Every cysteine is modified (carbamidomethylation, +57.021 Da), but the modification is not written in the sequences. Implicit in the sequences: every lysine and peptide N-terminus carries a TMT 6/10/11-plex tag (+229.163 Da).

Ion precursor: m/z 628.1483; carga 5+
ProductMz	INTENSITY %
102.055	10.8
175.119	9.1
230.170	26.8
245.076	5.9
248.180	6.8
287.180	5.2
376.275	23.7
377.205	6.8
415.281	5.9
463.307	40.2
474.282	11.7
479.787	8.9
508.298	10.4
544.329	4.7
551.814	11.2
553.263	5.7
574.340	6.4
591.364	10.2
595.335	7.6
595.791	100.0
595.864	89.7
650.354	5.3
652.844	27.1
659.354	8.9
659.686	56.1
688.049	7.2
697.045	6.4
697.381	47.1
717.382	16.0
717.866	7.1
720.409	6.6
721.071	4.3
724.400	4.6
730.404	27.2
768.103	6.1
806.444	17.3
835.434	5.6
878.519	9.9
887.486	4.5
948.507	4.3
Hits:
1. KGNAEGSSDEEGKLVIDEQSK (confidence 99%)
Elemental formula: C122[13C]16H230N30[15N]4O47; Calculated monoisotopic mass: 3135.7071 Da; Precursor mass error: -0.6 ppm; Intensity explained: 54%; Backbone bonds with an ion: 13 of 20; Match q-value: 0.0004; Protein: Heparin binding growth factor (HDGF, A0A8V1AE27); Residues the ladder does not order: K1-E5, E10-K13
Fragment matches: 102.06 (imm E) | 230.17 (cleaved tag) | 245.08 (internal-DE) | 287.18 (y3-H2O^2+) | 376.28 (y1) | 463.31 (y2) | 479.79 (b5^2+) | 508.30 (b6^2+) | 544.33 (internal-EGK) | 551.81 (b7^2+) | 574.34 (y3-NH3) | 591.36 (y3) | 595.34 (b8^2+) | 652.84 (b9^2+) | 659.69 (b13^3+) | 697.38 (b14^3+) | 720.41 (y4) | 730.40 (b15^3+) | 768.10 (b16^3+) | 806.44 (b17^3+) | 835.43 (y5) | 948.51 (y6)

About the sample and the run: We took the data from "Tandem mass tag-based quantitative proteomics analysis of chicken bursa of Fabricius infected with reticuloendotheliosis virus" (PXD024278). Taxon: Gallus gallus. Bursa ground in liquid nitrogen, TCA/acetone precipitation, SDS lysis, trypsin digestion, TMT labelling and pooling, high-pH reversed-phase fractionation into 6 fractions; nanoLC (EASY-nLC 1000) Q Exactive Plus DDA. Proteolytic enzyme: trypsin. MS2 spectra: HCD, acquired on Q Exactive Plus.